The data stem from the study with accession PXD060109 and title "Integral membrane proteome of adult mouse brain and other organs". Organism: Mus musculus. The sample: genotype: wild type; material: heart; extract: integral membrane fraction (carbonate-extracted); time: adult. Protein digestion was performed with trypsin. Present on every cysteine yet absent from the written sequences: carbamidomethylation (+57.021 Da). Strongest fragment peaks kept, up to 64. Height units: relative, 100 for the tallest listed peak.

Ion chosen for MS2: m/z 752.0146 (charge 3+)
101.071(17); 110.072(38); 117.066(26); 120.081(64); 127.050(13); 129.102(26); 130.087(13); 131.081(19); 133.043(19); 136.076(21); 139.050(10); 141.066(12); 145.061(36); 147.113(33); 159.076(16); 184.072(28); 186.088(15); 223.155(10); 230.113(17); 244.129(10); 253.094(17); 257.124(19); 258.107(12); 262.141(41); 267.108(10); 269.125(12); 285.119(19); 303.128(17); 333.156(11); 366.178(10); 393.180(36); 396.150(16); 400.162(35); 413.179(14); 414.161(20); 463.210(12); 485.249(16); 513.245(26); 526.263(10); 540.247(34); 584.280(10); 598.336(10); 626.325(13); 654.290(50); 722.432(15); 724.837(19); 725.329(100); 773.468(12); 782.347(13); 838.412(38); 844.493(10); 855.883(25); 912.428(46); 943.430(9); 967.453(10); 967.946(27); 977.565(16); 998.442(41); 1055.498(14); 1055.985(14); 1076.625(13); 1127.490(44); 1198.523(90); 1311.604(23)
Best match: GSGTQLFDHIAECLANFMDK [firm, 99%]
Molecular formula: C97H148N26O32S2; Calculated monoisotopic mass: 2253.0194 Da; Bond coverage: 17 of 19; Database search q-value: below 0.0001; From protein: Hexokinase-2 (Hk2, O08528); Residues: 121-140; Taxon: Mus musculus
Peak labels: 147.113 [y1] | 262.141 [y2] | 393.180 [y3] | 540.247 [y4] | 654.290 [y5] | 725.329 [y6] | 838.412 [y7] | 998.442 [y8] | 1127.490 [y9] | 1198.523 [y10] | 1311.604 [y11] | 724.837 [y12 2+] | 782.347 [y13 2+] | 855.883 [y14 2+] | 912.428 [y15 2+] | 1055.498 [y18 2+] | 145.061 [b2] | 303.128 [b4] | 943.430 [b9] | 129.102 [y1-H2O] | 130.087 [y1-NH3] | 244.129 [y2-H2O] | 967.453 [y16-H2O 2+] | 967.946 [y16-NH3 2+] | 127.050 [b2-H2O] | 184.072 [b3-H2O] | 285.119 [b4-H2O] | 413.179 [b5-H2O] | 414.161 [b5-NH3] | 526.263 [b6-H2O] | 463.210 [b9-H2O 2+] | 117.066 [a2] | 131.081 [int GT-CO] | 141.066 [int GT-H2O] | 159.076 [int GT] | 186.088 [int AN] | 230.113 [int TQ] | 253.094 [int DH] | 333.156 [int ANF] | 366.178 [int DHI] | 400.162 [int FDH] | 513.245 [int LFDH] | 101.071 [imm. Q] | 110.072 [imm. H] | 120.081 [imm. F] | 133.043 [imm. C(cam)]